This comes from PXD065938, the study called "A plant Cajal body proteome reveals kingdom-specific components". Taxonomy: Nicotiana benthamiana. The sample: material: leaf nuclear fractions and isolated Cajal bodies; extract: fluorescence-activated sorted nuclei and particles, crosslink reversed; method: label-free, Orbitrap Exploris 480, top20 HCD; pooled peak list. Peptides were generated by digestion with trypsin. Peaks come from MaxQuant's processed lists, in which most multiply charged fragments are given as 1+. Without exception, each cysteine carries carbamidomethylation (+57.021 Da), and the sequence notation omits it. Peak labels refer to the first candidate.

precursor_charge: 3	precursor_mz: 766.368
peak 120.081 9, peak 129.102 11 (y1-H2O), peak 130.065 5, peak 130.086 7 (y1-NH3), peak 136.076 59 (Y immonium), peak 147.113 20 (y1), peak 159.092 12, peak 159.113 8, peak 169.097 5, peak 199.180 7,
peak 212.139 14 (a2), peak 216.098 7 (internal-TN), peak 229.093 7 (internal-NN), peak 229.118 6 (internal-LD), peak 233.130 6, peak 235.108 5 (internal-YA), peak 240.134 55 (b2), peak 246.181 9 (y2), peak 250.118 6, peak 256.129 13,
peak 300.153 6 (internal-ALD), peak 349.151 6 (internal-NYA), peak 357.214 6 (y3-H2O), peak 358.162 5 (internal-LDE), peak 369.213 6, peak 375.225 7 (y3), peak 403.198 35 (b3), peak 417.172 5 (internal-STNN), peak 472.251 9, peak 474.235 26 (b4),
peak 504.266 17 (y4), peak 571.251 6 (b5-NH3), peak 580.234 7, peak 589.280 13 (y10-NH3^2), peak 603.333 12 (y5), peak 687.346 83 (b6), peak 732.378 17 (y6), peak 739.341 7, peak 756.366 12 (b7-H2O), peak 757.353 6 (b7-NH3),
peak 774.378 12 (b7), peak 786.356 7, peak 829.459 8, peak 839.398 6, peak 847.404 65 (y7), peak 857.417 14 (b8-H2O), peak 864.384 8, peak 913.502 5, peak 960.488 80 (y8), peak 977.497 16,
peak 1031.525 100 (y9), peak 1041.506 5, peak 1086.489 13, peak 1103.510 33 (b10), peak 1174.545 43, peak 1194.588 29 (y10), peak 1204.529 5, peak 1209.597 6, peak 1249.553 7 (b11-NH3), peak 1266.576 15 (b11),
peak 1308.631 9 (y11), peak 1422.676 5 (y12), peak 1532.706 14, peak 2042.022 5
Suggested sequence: [+26.0157]-VNYANVSTNNYALDEVEEVK
Est. probability: 55%